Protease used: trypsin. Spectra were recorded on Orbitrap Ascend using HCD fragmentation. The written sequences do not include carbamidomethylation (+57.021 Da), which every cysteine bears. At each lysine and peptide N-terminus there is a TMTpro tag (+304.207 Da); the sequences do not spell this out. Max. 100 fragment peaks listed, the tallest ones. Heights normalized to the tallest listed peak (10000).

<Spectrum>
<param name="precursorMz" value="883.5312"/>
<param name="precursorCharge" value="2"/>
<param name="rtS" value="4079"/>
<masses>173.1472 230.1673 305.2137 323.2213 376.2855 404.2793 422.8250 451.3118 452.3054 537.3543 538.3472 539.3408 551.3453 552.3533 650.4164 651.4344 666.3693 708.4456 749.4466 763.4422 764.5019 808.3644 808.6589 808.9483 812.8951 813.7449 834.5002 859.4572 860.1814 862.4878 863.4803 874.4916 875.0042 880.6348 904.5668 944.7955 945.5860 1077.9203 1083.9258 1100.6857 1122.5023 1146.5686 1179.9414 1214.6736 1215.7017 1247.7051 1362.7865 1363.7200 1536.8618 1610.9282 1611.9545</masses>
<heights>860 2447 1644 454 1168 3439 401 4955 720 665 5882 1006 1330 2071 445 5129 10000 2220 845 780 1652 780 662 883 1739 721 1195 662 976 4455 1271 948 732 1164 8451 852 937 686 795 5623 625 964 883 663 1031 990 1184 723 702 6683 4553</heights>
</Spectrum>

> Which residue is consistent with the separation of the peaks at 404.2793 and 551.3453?
A difference of 147.0660 is observed; it matches phenylalanine (F), residue mass 147.0684.

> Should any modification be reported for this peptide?
The answer is no.

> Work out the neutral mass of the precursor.
1765.048 Da, i.e. (m/z − 1.00728) × 2.

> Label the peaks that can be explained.
y1+ +K = 451.3118, y2+ +T = 552.3533, y3+ +V = 651.4344, y4+ +G = 708.4456, y6+ +PV = 904.5668, y8+ +PV = 1100.6857, y9+ +D = 1215.7017, y10+ +F = 1362.7865, b1+ +V = 404.2793, b2+ +F = 551.3453, b3+ +D = 666.3693, b5+ +PV = 862.4878, b9+ = 1214.6736, a1+ = 376.2855, parent-NH3++ = 875.0042

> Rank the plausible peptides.
VFDPVPVGVTK (confident)

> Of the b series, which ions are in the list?
b1, b2, b3, b5 and b9.

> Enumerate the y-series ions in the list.
y1, y2, y3, y4, y6, y8, y9 and y10.